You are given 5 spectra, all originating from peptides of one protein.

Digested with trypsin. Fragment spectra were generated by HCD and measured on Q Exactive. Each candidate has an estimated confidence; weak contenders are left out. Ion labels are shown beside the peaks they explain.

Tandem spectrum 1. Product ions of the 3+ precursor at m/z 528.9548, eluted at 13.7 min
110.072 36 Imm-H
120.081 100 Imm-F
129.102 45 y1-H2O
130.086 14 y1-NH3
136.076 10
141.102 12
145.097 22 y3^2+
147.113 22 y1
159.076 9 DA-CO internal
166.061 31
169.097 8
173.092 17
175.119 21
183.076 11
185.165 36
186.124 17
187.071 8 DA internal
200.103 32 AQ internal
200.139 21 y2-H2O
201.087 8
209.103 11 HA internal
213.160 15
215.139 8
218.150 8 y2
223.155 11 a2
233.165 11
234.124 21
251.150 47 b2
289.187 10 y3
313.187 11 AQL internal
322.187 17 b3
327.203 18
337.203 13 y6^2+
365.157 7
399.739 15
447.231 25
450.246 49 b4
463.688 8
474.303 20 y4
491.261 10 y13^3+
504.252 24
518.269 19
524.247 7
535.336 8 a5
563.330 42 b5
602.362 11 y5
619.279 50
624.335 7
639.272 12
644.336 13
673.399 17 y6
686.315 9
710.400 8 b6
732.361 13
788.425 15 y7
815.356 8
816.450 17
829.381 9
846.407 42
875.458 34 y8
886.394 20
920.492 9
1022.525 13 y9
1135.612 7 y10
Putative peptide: IHAQLFSDAQK(+57.02)AAK, 0.90

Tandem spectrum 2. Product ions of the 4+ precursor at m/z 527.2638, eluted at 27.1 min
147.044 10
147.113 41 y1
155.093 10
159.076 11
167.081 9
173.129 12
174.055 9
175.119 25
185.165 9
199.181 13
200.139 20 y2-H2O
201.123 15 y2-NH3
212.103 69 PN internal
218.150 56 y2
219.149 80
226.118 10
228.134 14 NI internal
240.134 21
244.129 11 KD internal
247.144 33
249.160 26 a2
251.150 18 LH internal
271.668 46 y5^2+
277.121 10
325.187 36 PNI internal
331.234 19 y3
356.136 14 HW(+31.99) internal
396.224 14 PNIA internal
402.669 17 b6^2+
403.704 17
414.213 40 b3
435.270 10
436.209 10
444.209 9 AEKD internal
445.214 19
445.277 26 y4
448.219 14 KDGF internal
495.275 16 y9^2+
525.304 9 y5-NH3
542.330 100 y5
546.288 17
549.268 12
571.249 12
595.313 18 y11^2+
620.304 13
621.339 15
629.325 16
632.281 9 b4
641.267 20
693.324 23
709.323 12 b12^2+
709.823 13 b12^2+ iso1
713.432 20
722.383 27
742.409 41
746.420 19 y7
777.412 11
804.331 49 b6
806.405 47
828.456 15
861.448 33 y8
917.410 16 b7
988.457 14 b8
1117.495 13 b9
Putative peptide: YLHW(+31.99)GDLAEKDGFPNIAK, 0.90

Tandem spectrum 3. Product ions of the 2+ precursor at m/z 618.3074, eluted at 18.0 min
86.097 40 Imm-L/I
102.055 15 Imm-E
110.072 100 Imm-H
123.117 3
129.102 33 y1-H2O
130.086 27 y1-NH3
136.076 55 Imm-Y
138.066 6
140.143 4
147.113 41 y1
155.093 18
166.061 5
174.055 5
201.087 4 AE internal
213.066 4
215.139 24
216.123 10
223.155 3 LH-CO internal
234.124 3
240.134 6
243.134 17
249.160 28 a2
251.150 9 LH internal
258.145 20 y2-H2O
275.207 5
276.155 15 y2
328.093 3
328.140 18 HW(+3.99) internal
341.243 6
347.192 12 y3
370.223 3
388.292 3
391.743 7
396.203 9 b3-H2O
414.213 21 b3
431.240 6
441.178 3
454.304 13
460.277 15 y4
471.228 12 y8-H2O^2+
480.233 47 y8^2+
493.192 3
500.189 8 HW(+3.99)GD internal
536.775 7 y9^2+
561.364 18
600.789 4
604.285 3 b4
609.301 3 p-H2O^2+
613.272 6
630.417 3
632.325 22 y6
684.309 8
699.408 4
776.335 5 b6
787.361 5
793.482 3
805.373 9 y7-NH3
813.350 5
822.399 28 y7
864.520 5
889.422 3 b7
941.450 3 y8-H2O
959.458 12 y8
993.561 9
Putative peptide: YLHW(+3.99)GDLAEK, 0.90

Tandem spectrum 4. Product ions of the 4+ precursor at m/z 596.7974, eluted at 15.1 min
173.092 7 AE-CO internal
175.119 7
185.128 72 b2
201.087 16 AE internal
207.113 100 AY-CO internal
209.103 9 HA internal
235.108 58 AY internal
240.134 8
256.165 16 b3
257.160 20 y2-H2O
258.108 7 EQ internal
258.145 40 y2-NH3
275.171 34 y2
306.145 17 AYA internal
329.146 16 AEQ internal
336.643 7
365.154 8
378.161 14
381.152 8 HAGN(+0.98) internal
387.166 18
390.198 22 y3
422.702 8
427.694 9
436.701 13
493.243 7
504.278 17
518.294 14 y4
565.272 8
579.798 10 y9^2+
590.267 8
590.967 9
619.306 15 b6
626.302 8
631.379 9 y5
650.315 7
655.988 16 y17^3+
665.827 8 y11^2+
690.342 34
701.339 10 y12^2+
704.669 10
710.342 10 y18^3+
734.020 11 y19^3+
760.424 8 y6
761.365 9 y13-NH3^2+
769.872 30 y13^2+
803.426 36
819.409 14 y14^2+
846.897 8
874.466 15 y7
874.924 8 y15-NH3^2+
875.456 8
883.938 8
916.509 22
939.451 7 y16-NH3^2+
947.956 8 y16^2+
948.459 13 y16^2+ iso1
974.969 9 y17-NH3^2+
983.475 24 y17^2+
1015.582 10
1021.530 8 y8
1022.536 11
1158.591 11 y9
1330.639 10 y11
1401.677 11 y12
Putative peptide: AIAYAEQVHAGN(+0.98)HFNELKDQK, 0.95

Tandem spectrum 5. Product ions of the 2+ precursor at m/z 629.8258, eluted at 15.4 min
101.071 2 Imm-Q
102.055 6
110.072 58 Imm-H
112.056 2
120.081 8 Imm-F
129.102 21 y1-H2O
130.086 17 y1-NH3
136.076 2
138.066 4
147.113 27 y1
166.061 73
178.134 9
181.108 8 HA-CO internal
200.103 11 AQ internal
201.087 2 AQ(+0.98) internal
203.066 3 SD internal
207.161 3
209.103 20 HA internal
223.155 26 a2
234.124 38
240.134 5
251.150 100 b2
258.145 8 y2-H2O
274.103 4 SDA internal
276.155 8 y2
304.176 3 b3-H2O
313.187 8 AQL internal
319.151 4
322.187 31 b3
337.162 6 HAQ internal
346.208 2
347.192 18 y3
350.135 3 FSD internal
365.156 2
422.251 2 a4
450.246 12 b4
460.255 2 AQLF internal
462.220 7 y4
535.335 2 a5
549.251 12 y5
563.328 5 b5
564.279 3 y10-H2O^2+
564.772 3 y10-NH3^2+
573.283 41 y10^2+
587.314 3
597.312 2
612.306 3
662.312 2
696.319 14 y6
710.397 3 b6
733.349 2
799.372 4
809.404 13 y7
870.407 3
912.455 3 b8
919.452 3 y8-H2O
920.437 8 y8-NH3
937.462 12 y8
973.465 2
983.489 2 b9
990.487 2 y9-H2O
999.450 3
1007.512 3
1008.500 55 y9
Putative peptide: IHAQLFSDAQ(+0.98)K, 0.99

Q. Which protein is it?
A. Rubrerythrin (Cthe_1771, A3DGB3, Acetivibrio thermocellus).

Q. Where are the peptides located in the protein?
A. YLHWGDLAEK (26-35), YLHWGDLAEKDGFPNIAK (26-43), AIAYAEQVHAGNHFNELKDQK (47-67), IHAQLFSDAQK (130-140), IHAQLFSDAQKAAK (130-143).

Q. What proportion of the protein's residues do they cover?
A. 29% coverage, from 53 of 184 residues.